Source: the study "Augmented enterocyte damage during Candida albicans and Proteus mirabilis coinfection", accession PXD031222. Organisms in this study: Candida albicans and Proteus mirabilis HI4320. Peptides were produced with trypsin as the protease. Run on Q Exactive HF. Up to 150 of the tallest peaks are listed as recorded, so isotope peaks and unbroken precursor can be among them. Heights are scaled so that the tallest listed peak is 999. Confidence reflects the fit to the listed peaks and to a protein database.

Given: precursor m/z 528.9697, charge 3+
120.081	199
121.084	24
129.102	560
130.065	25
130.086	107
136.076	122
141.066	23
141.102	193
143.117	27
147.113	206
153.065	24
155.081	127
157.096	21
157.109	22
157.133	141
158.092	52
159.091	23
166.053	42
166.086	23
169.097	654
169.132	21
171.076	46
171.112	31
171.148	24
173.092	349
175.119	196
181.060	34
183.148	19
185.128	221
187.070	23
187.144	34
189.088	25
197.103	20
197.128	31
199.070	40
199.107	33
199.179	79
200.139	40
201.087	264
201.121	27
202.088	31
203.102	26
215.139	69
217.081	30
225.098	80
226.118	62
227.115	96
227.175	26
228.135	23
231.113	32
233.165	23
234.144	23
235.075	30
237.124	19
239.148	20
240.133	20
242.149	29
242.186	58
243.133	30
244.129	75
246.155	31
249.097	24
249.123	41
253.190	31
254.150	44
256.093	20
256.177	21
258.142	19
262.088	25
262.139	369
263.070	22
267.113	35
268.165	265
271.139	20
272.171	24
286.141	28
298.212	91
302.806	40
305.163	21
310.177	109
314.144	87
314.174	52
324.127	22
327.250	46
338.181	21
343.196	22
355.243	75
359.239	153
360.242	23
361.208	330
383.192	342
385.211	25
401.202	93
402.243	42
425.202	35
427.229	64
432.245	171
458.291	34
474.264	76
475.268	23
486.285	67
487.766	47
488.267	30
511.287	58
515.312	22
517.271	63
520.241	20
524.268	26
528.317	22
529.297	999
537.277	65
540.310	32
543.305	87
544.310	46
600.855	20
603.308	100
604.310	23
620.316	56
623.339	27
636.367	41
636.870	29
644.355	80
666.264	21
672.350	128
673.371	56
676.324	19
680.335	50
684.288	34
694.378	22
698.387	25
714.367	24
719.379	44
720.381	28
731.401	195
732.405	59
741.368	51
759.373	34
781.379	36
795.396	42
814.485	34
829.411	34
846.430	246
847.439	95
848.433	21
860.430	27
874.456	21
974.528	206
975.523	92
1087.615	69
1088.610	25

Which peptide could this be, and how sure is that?
AELALIKDKEDLAR, secure, 99%

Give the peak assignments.
157.11 (y1-H2O), 158.09 (y1-NH3), 173.09 (a2), 175.12 (y1), 201.09 (b2), 202.09 (b2 isotope), 246.16 (y2), 298.21 (LAL internal), 314.17 (b3), 359.24 (y3), 360.24 (y3 isotope), 385.21 (b4), 474.26 (y4), 475.27 (y4 isotope), 487.77 (y8++), 488.27 (y8++ isotope), 600.86 (y10++), 603.31 (y5), 604.31 (y5 isotope), 636.37 (y11++), 636.87 (y11++ isotope), 714.37 (y6-NH3), 731.40 (y6), 732.41 (y6 isotope), 829.41 (y7-NH3), 846.43 (y7), 847.44 (y7 isotope), 974.53 (y8), 975.52 (y8 isotope), 1087.62 (y9), 1088.61 (y9 isotope)

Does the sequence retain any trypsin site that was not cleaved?
Missed cleavages: 2; C-terminal to K7 and K9.

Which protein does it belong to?
Phage shock protein A (pspA, B4EWK6, Proteus mirabilis), residues 75 to 88.